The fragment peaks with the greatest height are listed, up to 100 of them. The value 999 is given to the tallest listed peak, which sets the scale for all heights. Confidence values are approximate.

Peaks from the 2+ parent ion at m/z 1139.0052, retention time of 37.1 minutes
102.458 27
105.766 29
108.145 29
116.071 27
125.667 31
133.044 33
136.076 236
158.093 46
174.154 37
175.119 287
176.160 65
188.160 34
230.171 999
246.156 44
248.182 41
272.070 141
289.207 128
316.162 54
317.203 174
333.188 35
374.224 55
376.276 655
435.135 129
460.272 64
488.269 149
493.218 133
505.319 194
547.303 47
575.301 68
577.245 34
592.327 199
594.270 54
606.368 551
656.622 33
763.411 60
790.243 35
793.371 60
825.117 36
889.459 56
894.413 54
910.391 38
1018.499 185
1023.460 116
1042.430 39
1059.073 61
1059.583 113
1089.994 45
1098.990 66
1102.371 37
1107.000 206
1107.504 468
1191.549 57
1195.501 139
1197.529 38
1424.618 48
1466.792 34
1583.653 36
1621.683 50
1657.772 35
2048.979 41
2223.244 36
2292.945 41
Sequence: [TMT6plex]-SGNSW[Dioxidation]TEGDEVM[Oxidation]LTC[Carbamidomethyl]SAR
Probability: 90%
Modified residues: a TMT 6/10/11-plex tag on the N-terminus, dioxidation on W5, oxidation on M12 and carbamidomethylation on C15
Formula: C88[13C]4H146N25[15N]O37S2
Calculated monoisotopic mass: 2275.9888 Da
Bonds covered: 14 of 17
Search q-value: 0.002
Protein match: Basal cell adhesion molecule (Bcam, Q9R069)
Organism: Mus musculus
Neutral mass: 2275.996 Da
Explained peaks: whole tag (230.171), precursor-CH4SO++ 13C (1107.504), y1 (175.119), precursor-CH4SO++ (1107.000), y9-CH4SO (1018.499), b1 (317.203), b3 (488.269), b9 (1195.501), y4 (493.218), a1 (289.207), b7 (1023.460), b4 (575.301), a3 (460.272), b5 (793.371), y8-CH4SO (889.459), b2 (374.224), y3-NH3 (316.162), y5 (594.270), b6 (894.413), a4 (547.303), y1-NH3 (158.093), y2 (246.156), y10 (1197.529), y3 (333.188), y5-NH3 (577.245), imm C(cam) (133.044)

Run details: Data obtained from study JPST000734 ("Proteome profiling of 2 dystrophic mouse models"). Sample organism: Mus musculus. Protease used: trypsin. For these measurements the instrument was Q Exactive and fragmentation was done by HCD.